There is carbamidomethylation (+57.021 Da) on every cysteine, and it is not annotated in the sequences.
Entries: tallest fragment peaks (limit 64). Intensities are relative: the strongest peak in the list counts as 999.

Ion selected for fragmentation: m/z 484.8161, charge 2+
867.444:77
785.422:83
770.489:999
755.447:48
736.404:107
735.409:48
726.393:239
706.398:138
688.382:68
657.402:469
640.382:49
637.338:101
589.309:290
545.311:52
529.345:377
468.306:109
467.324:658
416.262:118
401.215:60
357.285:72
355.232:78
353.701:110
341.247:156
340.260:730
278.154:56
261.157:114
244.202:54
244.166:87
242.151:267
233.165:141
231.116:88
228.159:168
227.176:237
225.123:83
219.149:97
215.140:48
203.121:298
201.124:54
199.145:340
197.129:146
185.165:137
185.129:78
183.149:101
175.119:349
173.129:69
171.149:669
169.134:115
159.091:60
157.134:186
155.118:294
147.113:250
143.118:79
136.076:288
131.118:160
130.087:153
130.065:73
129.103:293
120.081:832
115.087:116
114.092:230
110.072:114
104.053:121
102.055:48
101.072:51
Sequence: VVIQLLQR - 98%
PTMs: none
Chemical formula: C44H81N13O11
Precursor error: -0.2 ppm
Backbone bonds with an ion: 5 of 7
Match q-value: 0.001
From protein: TOG domain-containing protein (Tb10.389.0150, Q388R9)
Order not fixed by the main ion series: L6-Q7
Peak assignments: y1 at 175.12 | y3 at 416.26 | y4 at 529.35 | y5 at 657.40 | y6 at 770.49 | b2 at 199.15 | y5-NH3 at 640.38 | a2 at 171.15 | int IQL at 355.23 | imm Q at 101.07

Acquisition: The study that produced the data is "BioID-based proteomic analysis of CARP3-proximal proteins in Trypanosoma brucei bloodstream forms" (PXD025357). The sample was taken from Trypanosoma brucei. Sample conditions: material: cells; time: bloodstream form. Protease used: trypsin. Run on Q Exactive. These are deconvoluted peaks, so an ion of higher charge, the precursor included, can appear at its 1+ m/z.